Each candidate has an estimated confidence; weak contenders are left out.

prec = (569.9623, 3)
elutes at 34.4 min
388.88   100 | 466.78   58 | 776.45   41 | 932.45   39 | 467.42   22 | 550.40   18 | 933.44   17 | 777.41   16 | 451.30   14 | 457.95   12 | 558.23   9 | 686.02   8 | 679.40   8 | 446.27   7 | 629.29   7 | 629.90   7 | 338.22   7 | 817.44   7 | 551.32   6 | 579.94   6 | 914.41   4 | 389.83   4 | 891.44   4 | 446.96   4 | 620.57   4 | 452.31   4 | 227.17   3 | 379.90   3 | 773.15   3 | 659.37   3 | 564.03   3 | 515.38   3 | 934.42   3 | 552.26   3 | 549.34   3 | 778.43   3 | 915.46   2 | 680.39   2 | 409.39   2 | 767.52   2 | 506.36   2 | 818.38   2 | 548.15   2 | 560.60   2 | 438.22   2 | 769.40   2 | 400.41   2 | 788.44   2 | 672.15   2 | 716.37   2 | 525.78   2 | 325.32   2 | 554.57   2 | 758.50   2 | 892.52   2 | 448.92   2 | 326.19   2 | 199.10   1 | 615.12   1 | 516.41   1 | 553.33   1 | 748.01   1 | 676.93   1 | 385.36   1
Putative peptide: YPRLEGTDPEVLYR 99%
Mods: none | Molecular formula: C77H118N20O24 | Monoisotopic mass: 1706.8628 Da | Precursor error: +1.3 ppm | Matched intensity: 78% | Neutral mass: 1706.865 Da
Labelled peaks: 338.22 is y2 | 388.88 is y6^2 | 409.39 is b7^2 | 446.27 is y7^2 | 451.30 is y3 | 452.31 is y3 13C | 457.95 is b8-H2O^2 | 466.78 is b8^2 | 515.38 is b9^2 | 550.40 is y4 | 551.32 is y4 13C | 579.94 is b10^2 | 629.29 is b11^2 | 659.37 is b5 | 679.40 is y5 | 680.39 is y5 13C | 686.02 is b12^2 | 767.52 is b13^2 | 773.15 is y13^2 | 776.45 is y6 | 777.41 is y6 13C | 817.44 is b7 | 818.38 is b7 13C | 891.44 is y7 | 892.52 is y7 13C | 932.45 is b8 | 933.44 is b8 13C

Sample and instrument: The sample: run type: standard; material: synthetic tryptic peptide pool. Spectra were recorded on Orbitrap Fusion ETD using CID fragmentation. Expect fragment mass errors of up to 0.5 m/z. Source: synthetic peptides.